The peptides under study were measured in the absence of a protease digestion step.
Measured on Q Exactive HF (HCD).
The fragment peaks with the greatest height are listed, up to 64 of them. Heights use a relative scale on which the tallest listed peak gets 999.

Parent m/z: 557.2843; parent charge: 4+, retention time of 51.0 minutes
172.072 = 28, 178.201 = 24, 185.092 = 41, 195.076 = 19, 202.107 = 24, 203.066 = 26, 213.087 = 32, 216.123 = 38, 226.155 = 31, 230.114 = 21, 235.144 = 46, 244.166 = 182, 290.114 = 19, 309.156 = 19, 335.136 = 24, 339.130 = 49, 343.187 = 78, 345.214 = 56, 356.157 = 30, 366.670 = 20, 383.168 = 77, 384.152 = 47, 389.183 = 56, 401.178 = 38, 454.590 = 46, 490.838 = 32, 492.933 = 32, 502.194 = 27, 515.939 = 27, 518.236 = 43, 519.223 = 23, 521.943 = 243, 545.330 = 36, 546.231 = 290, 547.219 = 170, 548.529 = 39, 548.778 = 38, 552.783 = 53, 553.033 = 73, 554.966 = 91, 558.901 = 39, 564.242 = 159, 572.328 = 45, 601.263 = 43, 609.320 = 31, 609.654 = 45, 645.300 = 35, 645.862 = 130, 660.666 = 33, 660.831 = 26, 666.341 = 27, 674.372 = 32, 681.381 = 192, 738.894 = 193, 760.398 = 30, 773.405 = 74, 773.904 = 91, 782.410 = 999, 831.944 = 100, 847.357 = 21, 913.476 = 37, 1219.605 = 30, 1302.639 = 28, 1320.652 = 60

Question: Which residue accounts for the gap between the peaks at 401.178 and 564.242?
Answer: Gap 163.064: tyrosine (Y), residue mass 163.063.

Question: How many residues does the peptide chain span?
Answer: Its length is 20 residues.

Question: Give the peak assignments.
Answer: 782.410 is y14²⁺ | 546.231 is b5-H2O | 521.943 is y14³⁺ | 738.894 is y13²⁺ | 681.381 is y12²⁺ | 244.166 is y2 | 547.219 is b5-NH3 | 564.242 is b5 | 645.862 is y11²⁺ | 831.944 is y15²⁺ | 554.966 is y15³⁺ | 773.904 is y14-NH3²⁺ | 383.168 is b4-H2O | 773.405 is y14-H2O²⁺ | 553.033 is precursor-NH3⁴⁺ | 345.214 is y3 | 552.783 is precursor-H2O⁴⁺ | 384.152 is b4-NH3 | 454.590 is y12³⁺ | 609.654 is y16³⁺ isotope | 572.328 is y10²⁺ | 401.178 is b4 | 913.476 is y16²⁺ | 545.330 is y5 | 645.300 is b6-H2O | 492.933 is y13³⁺ | 674.372 is y6 | 213.087 is b2-NH3 | 226.155 is y2-H2O | 609.320 is y16³⁺ | 172.072 is int. GN | 666.341 is y18³⁺ | 203.066 is int. SD | 335.136 is int. GNY | 847.357 is b8-H2O | 230.114 is b2

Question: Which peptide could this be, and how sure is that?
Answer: QTGNYVSDAFNRAKETVTPK [0.99]